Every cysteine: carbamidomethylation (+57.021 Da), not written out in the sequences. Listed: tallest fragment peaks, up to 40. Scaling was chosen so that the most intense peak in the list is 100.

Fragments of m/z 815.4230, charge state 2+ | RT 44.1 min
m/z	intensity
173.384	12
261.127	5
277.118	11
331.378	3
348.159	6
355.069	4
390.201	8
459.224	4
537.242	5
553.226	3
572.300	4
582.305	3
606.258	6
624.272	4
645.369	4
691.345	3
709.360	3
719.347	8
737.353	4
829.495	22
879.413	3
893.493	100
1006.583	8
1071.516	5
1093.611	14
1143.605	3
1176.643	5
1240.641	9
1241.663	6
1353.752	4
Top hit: FEIM(+15.99)SIPTLM(+15.99)LFR (secure)
Modified residues: oxidation on M4 and oxidation on M10; Calculated mass: 1628.8306 Da; Precursor error: +0.5 ppm; Intensity explained: 81%; Backbone bonds with an ion: 6 of 12; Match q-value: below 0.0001; Organism: Ferrimicrobium acidiphilum; Measured neutral mass: 1628.831 Da; Order not fixed by the main ion series: F1-E2, P7-L9, M10-R13
Fragment ions: {"893.493": "y7", "829.495": "y7-CH4SO", "1093.611": "y9", "277.118": "b2", "1240.641": "y10", "390.201": "b3", "1006.583": "y8", "719.347": "b6-H2O", "606.258": "b5-H2O", "348.159": "internal IM(+15.99)S", "1176.643": "y10-CH4SO", "537.242": "b4", "261.127": "internal IM(+15.99)", "624.272": "b5", "1353.752": "y11", "737.353": "b6", "709.360": "a6", "582.305": "y4"}

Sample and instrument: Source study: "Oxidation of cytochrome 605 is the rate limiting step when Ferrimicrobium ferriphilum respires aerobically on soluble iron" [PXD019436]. The sample originates from Ferrimicrobium acidiphilum DSM 19497. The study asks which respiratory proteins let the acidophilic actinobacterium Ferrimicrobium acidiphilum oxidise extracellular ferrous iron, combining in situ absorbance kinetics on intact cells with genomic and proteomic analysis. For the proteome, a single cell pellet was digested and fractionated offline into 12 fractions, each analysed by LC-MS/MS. Conditions of this sample: strain: DSM 19497; material: cells. Peptides were produced with trypsin as the protease. These are HCD spectra acquired on Orbitrap Fusion.